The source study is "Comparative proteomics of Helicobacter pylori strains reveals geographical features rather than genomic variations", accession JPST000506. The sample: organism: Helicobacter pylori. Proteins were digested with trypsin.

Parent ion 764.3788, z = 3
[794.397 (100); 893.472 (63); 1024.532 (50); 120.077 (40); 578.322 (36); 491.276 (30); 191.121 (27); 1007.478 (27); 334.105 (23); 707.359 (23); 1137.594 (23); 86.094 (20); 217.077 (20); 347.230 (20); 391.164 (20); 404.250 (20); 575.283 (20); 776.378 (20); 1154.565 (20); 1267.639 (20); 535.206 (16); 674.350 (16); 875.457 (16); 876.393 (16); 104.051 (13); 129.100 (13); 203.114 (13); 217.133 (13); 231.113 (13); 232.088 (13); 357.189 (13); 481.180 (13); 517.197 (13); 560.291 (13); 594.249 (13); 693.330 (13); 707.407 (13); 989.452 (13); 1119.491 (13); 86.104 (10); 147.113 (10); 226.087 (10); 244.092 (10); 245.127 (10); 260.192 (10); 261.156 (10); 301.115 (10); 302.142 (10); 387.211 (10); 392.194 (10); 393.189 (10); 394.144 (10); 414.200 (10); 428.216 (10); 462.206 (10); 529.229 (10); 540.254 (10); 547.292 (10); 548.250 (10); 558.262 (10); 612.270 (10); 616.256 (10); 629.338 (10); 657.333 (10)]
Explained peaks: 147.11 = y1 | 260.19 = y2 | 347.23 = y3 | 404.25 = y4 | 491.28 = y5 | 578.32 = y6 | 707.36 = y7 | 794.40 = y8 | 893.47 = y9 | 1137.59 = y11 | 462.21 = b4 | 575.28 = b5 | 674.35 = b6 | 876.39 = b8 | 776.38 = y8-H2O | 875.46 = y9-H2O | 1007.48 = y10-NH3 | 560.29 = y11-H2O++ | 1267.64 = y12-NH3 | 558.26 = b5-NH3 | 657.33 = b6-NH3 | 989.45 = b9-H2O | 191.12 = a2 | 547.29 = a5 | 244.09 = int EN | 334.11 = int SDM | 391.16 = int FEN | 394.14 = int DMF | 86.09 = immonium L/I | 104.05 = immonium M
Likeliest peptide: AFENLVSDMFLMVSESSGSIK
Assignment confidence: near certain
Modifications: none
Share of listed intensity explained: 58%
Bonds covered: 14 of 20
Order not fixed by the main ion series: A1-N4, S7-D8, M9-F10, L11-M12